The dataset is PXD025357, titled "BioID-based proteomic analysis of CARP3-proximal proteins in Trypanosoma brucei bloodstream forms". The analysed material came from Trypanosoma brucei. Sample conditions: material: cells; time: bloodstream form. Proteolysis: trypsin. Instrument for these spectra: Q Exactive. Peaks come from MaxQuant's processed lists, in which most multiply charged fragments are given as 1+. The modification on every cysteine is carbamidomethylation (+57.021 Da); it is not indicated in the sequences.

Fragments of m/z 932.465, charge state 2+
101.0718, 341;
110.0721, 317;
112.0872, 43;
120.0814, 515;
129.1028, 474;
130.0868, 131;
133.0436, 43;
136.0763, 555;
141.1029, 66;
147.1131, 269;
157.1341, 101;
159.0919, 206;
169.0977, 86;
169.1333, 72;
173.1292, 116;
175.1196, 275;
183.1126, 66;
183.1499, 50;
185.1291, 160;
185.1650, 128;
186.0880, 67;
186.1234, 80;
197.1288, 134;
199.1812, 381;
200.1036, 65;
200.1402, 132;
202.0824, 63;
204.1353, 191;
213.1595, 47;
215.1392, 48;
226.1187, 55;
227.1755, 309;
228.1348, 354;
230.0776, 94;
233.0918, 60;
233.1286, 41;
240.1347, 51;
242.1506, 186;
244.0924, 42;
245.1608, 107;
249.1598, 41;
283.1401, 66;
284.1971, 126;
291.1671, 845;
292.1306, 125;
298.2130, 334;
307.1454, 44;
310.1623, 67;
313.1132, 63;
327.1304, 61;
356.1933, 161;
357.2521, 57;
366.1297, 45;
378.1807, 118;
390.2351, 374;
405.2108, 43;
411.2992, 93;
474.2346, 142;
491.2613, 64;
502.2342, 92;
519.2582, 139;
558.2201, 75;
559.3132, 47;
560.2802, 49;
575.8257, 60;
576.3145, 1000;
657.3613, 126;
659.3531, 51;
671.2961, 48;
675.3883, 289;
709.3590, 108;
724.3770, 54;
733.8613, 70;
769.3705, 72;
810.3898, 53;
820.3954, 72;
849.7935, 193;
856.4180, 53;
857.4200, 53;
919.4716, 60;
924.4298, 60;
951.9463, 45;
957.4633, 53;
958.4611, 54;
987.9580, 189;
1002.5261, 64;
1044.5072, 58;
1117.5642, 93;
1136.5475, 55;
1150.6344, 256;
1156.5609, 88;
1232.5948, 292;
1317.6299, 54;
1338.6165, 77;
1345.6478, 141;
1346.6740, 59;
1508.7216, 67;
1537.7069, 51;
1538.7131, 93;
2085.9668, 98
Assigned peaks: [(101.0718, "imm. Q"), (129.1028, "y1-H2O"), (130.0868, "y1-NH3"), (136.0763, "imm. Y"), (147.1131, "y1"), (159.0919, "imm. W"), (186.1234, "y2-H2O"), (200.1402, "a3"), (204.1353, "y2"), (228.1348, "b3"), (291.1671, "y3"), (356.1933, "b4"), (390.2351, "y4"), (405.2108, "internal IQY"), (491.2613, "a5"), (502.2342, "b5-NH3"), (519.2582, "b5"), (576.3145, "y5"), (675.3883, "y6"), (810.3898, "y14-NH3 2+"), (1117.5642, "y10"), (1232.5948, "y11")]
Leading candidate: GGIQYLDDNNVVWVSGK, 0.99
Chemical formula: C83H126N22O27
Backbone bonds with an ion: 11 of 16
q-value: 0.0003
From protein: Uncharacterized protein (Tb08.4A8.570, Q57UW5)
Protein positions: 25-41
Precursor neutral mass: 1862.915 Da
Order not shown by the fragments: G1-I3, D8-V11